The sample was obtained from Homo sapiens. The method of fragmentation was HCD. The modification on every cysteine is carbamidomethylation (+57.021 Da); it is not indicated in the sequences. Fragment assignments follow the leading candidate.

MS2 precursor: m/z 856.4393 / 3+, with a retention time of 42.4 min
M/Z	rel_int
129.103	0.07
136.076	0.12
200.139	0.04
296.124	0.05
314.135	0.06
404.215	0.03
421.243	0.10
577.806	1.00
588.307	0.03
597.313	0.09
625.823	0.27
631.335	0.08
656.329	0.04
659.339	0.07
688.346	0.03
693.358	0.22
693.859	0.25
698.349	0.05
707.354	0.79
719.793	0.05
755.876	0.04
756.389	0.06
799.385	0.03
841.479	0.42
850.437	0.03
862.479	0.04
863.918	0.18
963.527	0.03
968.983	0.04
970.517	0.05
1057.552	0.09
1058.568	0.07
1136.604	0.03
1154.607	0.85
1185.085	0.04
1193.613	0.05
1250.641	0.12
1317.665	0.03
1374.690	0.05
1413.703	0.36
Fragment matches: 577.806 y(11)++, 1154.607 y(11), 707.354 b(13)++, 841.479 y(8), 1413.703 b(13), 625.823 b(12)++, 863.918 b(16)++, 136.076 Imm-Y, 1250.641 b(12), 421.243 y(8)++, 1057.552 y(10), 597.313 b(11)++, 631.335 y(6), 659.339 y(12)++, 129.103 y(1)-H2O, 314.135 internal PSE, 1374.690 y(13), 698.349 b(13)-H2O++, 970.517 y(9), 1193.613 b(11), 296.124 internal PSE-H2O, 755.876 b(14)++, 200.139 b(2), 862.479 b(8), 968.983 b(18)++, 850.437 precursor-H2O+++, 963.527 b(9), 588.307 b(11)-H2O++, 1317.665 y(12), 404.215 y(3), 1136.604 y(11)-H2O
Proposed sequence: AKPHLSEVTTEGYPSEPLGGLEQK
Estimated confidence: 90%
PTMs: none
Error: +1.8 ppm
Explained intensity: 87%
Protein: Protein FAM234B (FAM234B, A2RU67)
Location: 70-93
Measured neutral mass: 2566.296 Da